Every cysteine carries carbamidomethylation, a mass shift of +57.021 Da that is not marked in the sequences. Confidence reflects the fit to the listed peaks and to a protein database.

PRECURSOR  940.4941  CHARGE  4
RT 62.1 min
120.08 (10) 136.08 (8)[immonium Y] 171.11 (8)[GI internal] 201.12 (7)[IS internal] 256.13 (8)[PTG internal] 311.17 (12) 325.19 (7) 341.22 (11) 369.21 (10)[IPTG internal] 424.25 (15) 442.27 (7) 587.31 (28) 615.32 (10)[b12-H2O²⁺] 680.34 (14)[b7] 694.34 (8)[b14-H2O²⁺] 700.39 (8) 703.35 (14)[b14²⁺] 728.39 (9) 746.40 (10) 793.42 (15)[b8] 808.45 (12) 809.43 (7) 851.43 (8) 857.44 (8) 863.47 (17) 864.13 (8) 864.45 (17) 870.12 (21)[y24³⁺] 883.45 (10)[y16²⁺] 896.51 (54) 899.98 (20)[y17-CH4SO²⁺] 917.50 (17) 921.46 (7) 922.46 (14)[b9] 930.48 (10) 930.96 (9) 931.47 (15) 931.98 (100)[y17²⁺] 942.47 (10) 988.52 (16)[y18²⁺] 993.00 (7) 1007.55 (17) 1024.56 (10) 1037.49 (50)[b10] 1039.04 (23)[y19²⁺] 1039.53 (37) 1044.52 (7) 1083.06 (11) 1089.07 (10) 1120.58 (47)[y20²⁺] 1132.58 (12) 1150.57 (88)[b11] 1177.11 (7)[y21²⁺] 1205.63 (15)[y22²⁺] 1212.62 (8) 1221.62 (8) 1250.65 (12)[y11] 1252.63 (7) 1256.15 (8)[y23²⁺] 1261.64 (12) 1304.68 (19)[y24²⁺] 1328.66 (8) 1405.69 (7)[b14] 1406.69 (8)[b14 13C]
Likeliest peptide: GEATAHLIEDIPTGIYTIPEISSVGKTEQQLTAM(+15.99)K picked at isotope +1 (prob. 90%)
Bond coverage: 14 of 34
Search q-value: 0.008
Measured neutral mass: 3757.947 Da (M+1 peak)
Order taken from the database: G1-L7, E20-V24, G25-K35

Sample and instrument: Digest: trypsin. Instrument used: LTQ Orbitrap Elite. Fragmentation used: HCD.